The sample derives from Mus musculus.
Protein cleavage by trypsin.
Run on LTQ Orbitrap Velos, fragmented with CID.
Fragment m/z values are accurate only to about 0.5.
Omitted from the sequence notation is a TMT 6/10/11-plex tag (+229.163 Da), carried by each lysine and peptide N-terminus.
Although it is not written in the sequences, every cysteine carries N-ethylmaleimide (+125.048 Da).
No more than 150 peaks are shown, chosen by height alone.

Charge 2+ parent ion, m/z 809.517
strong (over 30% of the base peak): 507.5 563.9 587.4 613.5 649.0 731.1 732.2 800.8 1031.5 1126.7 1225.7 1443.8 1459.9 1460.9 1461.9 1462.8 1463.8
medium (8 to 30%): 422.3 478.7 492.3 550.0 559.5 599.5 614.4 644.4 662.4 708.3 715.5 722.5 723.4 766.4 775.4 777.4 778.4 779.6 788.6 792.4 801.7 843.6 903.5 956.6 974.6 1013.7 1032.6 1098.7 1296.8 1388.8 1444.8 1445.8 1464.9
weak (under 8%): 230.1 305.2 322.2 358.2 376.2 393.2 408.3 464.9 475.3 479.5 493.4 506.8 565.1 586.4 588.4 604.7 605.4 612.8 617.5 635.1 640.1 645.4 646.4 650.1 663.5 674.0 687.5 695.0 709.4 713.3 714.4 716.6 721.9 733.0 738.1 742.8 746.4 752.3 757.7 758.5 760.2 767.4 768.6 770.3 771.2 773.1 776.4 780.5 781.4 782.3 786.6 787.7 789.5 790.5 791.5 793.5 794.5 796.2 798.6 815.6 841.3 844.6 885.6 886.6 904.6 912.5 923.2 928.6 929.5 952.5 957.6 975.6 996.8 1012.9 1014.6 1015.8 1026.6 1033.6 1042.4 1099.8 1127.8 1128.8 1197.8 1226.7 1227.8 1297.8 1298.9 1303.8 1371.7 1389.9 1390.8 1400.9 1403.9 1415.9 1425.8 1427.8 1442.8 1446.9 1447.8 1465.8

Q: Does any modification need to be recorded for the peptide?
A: Negative.

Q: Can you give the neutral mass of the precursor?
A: From (m/z − 1.00728) × 2 we get 1617.019 Da.

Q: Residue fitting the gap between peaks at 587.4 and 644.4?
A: Spacing 57.0 -> glycine (G), residue mass 57.0.

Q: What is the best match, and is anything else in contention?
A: KGAQLGLVAFR - very high

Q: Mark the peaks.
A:
649.0	b9++
563.9	b7++
613.5	b8++
1031.5	y10+
800.8	p-H2O++
507.5	b6++
1443.8	b10+
587.4	b1+
1126.7	b7+
1225.7	b8+
1296.8	b9+
843.6	b4+
722.5	b10++
662.4	y6+
956.6	b5+
1032.6	y10+ isotope
1013.7	b6+
715.5	b3+
775.4	y7+
559.5	a1+
903.5	y8+
974.6	y9+
1444.8	b10+ isotope
644.4	b2+
1098.7	a7+
492.3	y4+
1415.9	a10+
687.5	a3+
376.2	y3-NH3+
393.2	y3+
776.4	y7+ isotope
1226.7	b8+ isotope
1127.8	b7+ isotope
1297.8	b9+ isotope
605.4	y5+
1197.8	a8+
322.2	y2+
305.2	y2-NH3+
886.6	y8-NH3+
904.6	y8+ isotope
475.3	y4-NH3+
975.6	y9+ isotope
663.5	y6+ isotope
957.6	b5+ isotope
493.4	y4+ isotope
844.6	b4+ isotope
815.6	a4+
716.6	b3+ isotope

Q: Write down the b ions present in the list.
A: b1, b2, b3, b4, b5, b6, b7, b8, b9 and b10.

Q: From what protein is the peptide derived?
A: Mitochondrial chaperone BCS1 (Bcs1l, Q9CZP5), residues 34 to 44.

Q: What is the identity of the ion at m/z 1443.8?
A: For m/z 1443.8, the assignment is b10+: the first 10 residues (KGAQLGLVAF), charge 1+.

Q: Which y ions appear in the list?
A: y2, y3, y4, y5, y6, y7, y8, y9 and y10.